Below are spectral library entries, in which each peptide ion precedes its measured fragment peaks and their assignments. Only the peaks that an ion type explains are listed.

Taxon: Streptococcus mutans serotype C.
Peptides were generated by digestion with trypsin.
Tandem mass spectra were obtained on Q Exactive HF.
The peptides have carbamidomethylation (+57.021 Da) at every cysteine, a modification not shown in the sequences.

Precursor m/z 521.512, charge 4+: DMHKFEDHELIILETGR
158.092	22	y1-NH3
175.119	47	y1
215.138	46	internal EL-CO
232.140	16	y2
243.133	30	internal EL
333.187	67	y3
384.134	25	b3
444.218	26	y4-H2O
462.231	100	y4
575.315	81	y5
585.237	71	b9(2+)
641.778	98	b10(2+)
688.400	22	y6
698.317	41	b11(2+)
Match probability: 0.99